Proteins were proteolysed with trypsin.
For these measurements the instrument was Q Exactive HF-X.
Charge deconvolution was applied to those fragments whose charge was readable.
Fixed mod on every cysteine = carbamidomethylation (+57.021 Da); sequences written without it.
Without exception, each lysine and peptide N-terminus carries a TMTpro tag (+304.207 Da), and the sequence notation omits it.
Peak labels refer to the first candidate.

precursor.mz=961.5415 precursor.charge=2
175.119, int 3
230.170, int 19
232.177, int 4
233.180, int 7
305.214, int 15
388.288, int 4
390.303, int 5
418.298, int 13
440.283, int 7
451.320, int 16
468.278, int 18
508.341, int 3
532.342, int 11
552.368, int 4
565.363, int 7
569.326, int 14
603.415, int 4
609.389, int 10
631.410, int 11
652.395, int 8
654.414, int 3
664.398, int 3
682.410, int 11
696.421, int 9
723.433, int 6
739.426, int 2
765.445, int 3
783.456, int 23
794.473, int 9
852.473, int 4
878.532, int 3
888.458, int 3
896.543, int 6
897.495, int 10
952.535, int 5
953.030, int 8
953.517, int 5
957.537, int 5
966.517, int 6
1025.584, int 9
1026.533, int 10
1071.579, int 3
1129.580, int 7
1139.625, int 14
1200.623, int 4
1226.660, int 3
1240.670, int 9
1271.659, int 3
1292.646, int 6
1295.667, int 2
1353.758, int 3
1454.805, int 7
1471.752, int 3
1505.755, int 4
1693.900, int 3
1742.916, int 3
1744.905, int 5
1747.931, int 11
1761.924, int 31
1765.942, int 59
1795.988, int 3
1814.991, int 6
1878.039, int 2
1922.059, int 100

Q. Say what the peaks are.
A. 451.320 [y1+]; 552.368 [y2+]; 609.389 [y3+]; 696.421 [y4+]; 897.495 [y6+]; 1026.533 [y7+]; 1240.670 [y9+]; 1353.758 [y10+]; 1454.805 [y11+]; 468.278 [b1+]; 569.326 [b2+]; 682.410 [b3+]; 783.456 [b4+]; 896.543 [b5+]; 1025.584 [b6+]; 1139.625 [b7+]; 1226.660 [b8+]; 1471.752 [b11+]; 664.398 [b3-H2O+]; 765.445 [b4-H2O+]; 878.532 [b5-H2O+]; 440.283 [a1+]; 654.414 [a3+]; 952.535 [precursor-H2O++]; 953.030 [precursor-NH3++]; 305.214 [whole tag]

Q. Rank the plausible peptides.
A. YTLTLENSSGTK
Reliability: 0.99
Also possible: none